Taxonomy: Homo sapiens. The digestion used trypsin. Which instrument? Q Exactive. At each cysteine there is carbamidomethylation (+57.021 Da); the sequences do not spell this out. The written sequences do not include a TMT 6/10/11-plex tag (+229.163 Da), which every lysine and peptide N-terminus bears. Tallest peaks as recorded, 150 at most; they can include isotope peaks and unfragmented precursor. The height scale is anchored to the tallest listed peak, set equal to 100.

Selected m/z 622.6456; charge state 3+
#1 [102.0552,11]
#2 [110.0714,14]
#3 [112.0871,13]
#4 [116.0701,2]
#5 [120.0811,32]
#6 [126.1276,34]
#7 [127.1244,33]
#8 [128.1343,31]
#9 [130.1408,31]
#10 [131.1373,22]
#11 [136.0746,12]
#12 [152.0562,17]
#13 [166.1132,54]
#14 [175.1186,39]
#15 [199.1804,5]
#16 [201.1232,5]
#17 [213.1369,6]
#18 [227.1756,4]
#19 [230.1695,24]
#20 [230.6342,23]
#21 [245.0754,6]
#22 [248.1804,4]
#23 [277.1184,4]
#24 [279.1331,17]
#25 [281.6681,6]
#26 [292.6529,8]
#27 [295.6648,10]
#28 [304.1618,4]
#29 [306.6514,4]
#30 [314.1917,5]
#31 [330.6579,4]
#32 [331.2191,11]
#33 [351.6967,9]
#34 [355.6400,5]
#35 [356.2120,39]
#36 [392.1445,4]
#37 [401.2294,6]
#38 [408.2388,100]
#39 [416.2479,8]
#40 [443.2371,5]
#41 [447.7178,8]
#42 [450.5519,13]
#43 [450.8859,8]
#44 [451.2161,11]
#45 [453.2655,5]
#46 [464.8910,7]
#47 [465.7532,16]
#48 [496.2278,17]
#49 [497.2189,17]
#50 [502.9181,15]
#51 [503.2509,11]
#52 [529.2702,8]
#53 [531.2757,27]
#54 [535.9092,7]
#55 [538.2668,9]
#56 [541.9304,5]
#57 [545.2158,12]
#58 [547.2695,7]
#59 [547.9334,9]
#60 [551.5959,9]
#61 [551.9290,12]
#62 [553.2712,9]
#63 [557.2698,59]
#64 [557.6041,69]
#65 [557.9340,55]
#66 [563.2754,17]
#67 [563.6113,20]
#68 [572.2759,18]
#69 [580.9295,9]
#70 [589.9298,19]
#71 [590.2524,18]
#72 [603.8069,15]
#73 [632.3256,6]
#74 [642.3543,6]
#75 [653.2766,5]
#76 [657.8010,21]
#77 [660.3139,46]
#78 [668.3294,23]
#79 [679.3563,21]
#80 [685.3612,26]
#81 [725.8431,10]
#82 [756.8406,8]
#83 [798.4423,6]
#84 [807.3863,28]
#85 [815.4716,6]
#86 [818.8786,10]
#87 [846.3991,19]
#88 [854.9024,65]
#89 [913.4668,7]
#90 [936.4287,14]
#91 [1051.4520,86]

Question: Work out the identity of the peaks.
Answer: y1 = 175.1186, y2 = 331.2191, y2²⁺ = 166.1132, y3²⁺ = 230.6342, y5²⁺ = 351.6967, y6 = 815.4716, y6²⁺ = 408.2388, y7²⁺ = 465.7532, y9²⁺ = 603.8069, y10²⁺ = 668.3294, y11²⁺ = 725.8431, b1 = 416.2479, b2 = 531.2757, b3 = 660.3139, b4 = 807.3863, b5 = 936.4287, b6 = 1051.4520, b11²⁺ = 846.3991, y2-NH3 = 314.1917, y3-NH3 = 443.2371, y4-NH3 = 572.2759, y5-NH3 = 685.3612, y6-NH3 = 798.4423, y7-NH3 = 913.4668, a3 = 632.3256, internal-IL-CO = 199.1804, internal-IL = 227.1756, internal-DE = 245.0754, internal-EF = 277.1184, internal-DEF = 392.1445, E immonium = 102.0552, R-NH3 immonium = 112.0871, F immonium = 120.0811, whole tag = 230.1695, reporter = 126.1276, reporter = 127.1244, reporter = 128.1343, reporter = 130.1408, reporter = 131.1373

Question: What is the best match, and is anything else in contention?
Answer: WDEFEDILEERR 99%

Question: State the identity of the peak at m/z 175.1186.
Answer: At m/z 175.1186 the ion is y1, which denotes the last residue (R), charge 1+.